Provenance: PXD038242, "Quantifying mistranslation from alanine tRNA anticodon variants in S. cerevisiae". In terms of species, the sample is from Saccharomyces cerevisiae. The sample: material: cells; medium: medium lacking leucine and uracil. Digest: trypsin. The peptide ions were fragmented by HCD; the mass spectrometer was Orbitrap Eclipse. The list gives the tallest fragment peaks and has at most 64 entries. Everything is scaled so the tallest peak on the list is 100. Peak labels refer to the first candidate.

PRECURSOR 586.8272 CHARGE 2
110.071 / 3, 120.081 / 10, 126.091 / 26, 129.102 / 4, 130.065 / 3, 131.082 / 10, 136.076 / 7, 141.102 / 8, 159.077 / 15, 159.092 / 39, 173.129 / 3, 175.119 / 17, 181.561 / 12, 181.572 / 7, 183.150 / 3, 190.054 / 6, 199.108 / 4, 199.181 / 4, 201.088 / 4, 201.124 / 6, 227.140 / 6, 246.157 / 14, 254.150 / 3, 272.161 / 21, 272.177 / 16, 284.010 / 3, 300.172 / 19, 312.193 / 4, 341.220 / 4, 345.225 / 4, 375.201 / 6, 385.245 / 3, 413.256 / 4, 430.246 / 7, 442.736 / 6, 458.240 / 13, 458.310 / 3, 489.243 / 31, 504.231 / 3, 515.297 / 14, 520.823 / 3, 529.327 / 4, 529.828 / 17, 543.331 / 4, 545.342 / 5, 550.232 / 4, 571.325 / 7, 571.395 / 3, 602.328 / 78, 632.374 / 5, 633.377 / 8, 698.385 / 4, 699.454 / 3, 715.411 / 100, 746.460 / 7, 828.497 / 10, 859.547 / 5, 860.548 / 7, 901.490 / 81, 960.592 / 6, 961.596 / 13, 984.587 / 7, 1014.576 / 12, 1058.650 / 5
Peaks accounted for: [(175.119, "y1 +R"), (246.157, "y2 +A"), (375.201, "y3 +E"), (489.243, "y4 +N"), (602.328, "y5 +L"), (715.411, "y6 +L"), (901.490, "y7 +W"), (1014.576, "y8 +L"), (159.077, "b2 +SA"), (272.161, "b3 +L"), (458.240, "b4 +W"), (571.325, "b5 +L"), (698.385, "y6-NH3"), (442.736, "y7-NH3++"), (254.150, "b3-H2O"), (131.082, "a2"), (430.246, "a4"), (543.331, "a5"), (201.088, "internal EA"), (272.177, "internal LW-CO"), (300.172, "internal LW"), (341.220, "internal LLN"), (413.256, "internal LWL"), (159.092, "imm. W")]
Possible sequences:
* SALWLLNEAR, 0.99
Calculated mass: 1171.6350 Da
Matched intensity: 66%
Backbone bonds with an ion: 8 of 9
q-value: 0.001
Taxon: Saccharomyces cerevisiae
Neutral mass: 1171.640 Da
Residues whose order the peaks leave open: S1-A2